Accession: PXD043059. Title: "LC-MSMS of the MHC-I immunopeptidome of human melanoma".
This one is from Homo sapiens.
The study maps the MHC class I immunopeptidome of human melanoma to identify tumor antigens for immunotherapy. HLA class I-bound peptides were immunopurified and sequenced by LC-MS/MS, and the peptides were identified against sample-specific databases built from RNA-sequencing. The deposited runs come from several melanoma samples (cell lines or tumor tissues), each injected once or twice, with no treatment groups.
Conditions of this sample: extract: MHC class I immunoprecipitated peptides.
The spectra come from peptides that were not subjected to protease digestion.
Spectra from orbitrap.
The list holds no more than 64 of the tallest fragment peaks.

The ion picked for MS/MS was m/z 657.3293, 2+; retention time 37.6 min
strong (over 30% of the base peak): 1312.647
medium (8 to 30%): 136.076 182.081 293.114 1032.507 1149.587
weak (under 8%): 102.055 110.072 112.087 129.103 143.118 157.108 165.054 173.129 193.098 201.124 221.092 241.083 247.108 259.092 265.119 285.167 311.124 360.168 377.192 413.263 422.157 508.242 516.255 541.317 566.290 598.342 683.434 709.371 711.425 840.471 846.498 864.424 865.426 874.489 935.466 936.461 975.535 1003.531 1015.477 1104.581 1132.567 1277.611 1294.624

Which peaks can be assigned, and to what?
Imm-E = 102.06, Imm-R-NH3 = 112.09, Imm-Y = 136.08, y1+ = 182.08, b2+ = 285.17, y2-H2O+ = 293.11, y2+ = 311.12, b3+ = 413.26, y3-H2O+ = 422.16, b4+ = 541.32, b5+ = 598.34, a6+ = 683.43, b6+ = 711.43, a7+ = 846.50, b7+ = 874.49, a8+ = 975.54, b8+ = 1003.53, a9+ = 1104.58, b9+ = 1132.57

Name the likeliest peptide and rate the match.
RQKQGIYEEY
Certainty: 99%

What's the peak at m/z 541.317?
Assignment for m/z 541.317: b4+, i.e. the first 4 residues (RQKQ), charge 1+.

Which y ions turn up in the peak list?
y1 and y2.

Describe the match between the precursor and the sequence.
Compared with the calculated m/z (657.3279), the error amounts to +2.2 ppm.

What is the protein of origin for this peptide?
Tyrosine-protein phosphatase non-receptor type 9 (PTPN9, P43378), residues 298 to 307.